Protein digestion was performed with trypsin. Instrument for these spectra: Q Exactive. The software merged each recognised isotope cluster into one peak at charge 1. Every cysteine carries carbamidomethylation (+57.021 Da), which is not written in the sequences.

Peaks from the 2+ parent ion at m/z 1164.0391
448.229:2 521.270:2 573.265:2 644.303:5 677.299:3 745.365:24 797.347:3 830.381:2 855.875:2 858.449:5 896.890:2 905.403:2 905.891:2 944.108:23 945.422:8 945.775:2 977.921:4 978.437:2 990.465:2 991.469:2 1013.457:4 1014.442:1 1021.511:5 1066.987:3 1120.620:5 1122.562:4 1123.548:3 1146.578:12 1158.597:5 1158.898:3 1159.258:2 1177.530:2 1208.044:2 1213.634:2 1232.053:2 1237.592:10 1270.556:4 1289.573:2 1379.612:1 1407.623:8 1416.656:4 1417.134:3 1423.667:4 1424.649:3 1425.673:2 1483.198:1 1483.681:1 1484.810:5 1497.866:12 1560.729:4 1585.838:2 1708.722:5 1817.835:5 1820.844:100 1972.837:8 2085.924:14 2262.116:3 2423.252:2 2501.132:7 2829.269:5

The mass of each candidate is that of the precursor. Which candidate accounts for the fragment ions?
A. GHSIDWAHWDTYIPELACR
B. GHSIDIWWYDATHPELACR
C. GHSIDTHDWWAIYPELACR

GHSIDWAHWDTYIPELACR, labeled A. b and y ions matched to peaks: 9 for A, 3 for B and 4 for C.

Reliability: 0.99
What each peak is: y6 (745.365) | y7 (858.449) | y8 (1021.511) | y17 2+ (1066.987) | y9 (1122.562) | y10 (1237.592) | y11 (1423.667) | y12 (1560.729) | y14 (1817.835)